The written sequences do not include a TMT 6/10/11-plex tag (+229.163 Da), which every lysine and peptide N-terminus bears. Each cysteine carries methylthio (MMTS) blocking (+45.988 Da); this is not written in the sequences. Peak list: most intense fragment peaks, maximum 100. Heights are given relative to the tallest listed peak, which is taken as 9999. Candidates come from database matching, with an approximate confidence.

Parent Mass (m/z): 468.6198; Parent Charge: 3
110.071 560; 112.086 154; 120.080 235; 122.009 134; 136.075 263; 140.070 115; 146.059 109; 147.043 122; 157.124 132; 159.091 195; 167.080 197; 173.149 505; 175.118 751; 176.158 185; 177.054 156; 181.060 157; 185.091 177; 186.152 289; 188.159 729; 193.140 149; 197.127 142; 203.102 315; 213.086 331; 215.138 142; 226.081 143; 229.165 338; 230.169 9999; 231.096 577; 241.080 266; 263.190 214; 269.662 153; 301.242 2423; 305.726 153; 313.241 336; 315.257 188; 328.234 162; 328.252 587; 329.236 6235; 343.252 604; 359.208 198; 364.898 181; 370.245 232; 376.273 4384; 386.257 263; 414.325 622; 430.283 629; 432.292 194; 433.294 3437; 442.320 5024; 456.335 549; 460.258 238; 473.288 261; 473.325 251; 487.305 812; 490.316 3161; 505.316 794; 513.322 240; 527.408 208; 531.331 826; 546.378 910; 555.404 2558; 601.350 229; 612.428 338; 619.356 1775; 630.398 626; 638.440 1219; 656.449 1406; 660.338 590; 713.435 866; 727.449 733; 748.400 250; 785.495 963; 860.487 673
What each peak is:
- int. LT-H2O, 197.13
- int. TE-CO, 203.10
- int. TE-H2O, 213.09
- int. LT, 215.14
- whole tag, 230.17
- int. TE, 231.10
- a1, 301.24
- b1, 329.24
- y7 3+, 359.21
- y1, 376.27
- a2, 414.33
- b2, 442.32
- y2-NH3, 473.29
- y2, 490.32
- a3, 527.41
- b3, 555.40
- y3-H2O, 601.35
- y3, 619.36
- b4-H2O, 638.44
- b4, 656.45
- y4, 748.40
- b5, 785.50
Candidate: VLLTEENK - 0.99
Modifications: only the fixed ones | Elemental formula: C57[13C]8H112N12[15N]2O19 | Calculated monoisotopic mass: 1402.8437 Da | Precursor mass error: -4.4 ppm | Intensity explained: 66% | Backbone bonds with an ion: 7 of 7 | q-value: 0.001

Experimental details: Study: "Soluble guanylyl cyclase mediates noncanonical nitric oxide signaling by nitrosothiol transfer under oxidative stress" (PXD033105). Species listed for the study: Mus musculus and Rattus norvegicus. The protein sample was treated with trypsin for digestion. Instrument of acquisition: Q Exactive HF.